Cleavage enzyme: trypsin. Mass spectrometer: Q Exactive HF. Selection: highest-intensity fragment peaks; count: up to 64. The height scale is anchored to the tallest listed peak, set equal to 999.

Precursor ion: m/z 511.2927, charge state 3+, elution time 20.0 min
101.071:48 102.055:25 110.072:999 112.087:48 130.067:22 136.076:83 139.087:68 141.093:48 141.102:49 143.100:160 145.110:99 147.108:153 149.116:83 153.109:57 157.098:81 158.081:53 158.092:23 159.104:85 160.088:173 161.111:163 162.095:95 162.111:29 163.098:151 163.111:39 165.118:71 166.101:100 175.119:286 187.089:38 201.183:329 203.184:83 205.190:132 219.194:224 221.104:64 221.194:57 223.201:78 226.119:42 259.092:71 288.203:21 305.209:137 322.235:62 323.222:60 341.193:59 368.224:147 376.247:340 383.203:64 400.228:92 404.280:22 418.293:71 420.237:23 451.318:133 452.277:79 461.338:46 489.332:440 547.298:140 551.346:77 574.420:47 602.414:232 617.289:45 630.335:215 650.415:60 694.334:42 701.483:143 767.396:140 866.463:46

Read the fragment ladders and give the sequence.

A neutral mass of 1530.856 Da follows from the precursor at m/z 511.2927 with charge 3+.

y series (read from the C-terminus; start 19.018, water plus a proton):
y1 175.119: +156.101 = R
y3 400.228: +225.109 = a gap, perhaps P + Q
y4 547.298: +147.070 = F
y5 694.334: +147.036 = M(+15.99)
From the final y ion to the whole peptide (MH+): 837.53 = a gap that this step does not resolve

b series, N-terminal residue first, counted from a proton (1.007):
b1 376.247: +375.240 = A with the terminal +304.21
b2 489.332: +113.085 = L/I
b3 602.414: +113.082 = L/I
b4 701.483: +99.069 = V

Given the precursor mass, the b ion at 701.483 and the y ion at 694.334 break bonds that are 137.05 apart: H

From these steps alone: [iTRAQ8plex]-ALLVHM[Oxidation]F[225.109 Da]R. Leu and Ile weigh the same, so both are written L.

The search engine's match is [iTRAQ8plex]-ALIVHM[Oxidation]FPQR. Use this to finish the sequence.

- PQ: calculated 225.111, observed 225.109
Calculated mass 1530.865 Da; observed 1530.856 Da.

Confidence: high
Matched peaks: 101.071 = immonium Q | 110.072 = immonium H | 112.087 = immonium R-NH3 | 158.092 = y1-NH3 | 175.119 = y1 | 305.209 = tag ion | 376.247 = b1 | 383.203 = y3-NH3 | 400.228 = y3 | 461.338 = a2 | 489.332 = b2 | 547.298 = y4 | 574.420 = a3 | 602.414 = b3 | 630.335 = y5-CH4SO | 694.334 = y5 | 701.483 = b4 | 767.396 = y6-CH4SO | 866.463 = y7-CH4SO